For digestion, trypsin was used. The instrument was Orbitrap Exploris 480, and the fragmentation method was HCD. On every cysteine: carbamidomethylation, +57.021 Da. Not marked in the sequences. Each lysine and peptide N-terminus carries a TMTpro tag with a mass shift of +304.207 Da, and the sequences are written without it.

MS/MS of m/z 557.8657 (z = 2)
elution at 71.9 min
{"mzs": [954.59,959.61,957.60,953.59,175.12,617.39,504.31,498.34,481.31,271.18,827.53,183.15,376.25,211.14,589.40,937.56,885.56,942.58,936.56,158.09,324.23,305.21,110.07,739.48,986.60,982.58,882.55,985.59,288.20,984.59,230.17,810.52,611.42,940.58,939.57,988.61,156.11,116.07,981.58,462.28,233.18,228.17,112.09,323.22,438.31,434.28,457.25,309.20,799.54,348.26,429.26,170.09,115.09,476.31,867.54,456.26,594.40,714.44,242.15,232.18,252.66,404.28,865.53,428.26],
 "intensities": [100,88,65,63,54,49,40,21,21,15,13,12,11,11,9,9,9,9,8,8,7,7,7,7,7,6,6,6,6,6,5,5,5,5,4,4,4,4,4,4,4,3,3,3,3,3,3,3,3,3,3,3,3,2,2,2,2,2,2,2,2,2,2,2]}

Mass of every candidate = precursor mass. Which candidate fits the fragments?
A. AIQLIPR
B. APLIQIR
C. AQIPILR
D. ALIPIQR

Option C. b and y ions that find a matching peak: 5 for A, 5 for B, 10 for C and 3 for D.

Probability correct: 98%
What each peak is: Imm-R-17 at 112.09; y1-17 at 158.09; y1 at 175.12; y2-17 at 271.18; y2 at 288.20; cleaved tag at 305.21; internal-IPI at 324.23; a1 at 348.26; b1 at 376.25; a2 at 476.31; y4-17 at 481.31; y4 at 498.34; b2 at 504.31; a3 at 589.40; y5-17 at 594.40; y5 at 611.42; b3 at 617.39; b4 at 714.44; y6 at 739.48; a5 at 799.54; b5 at 827.53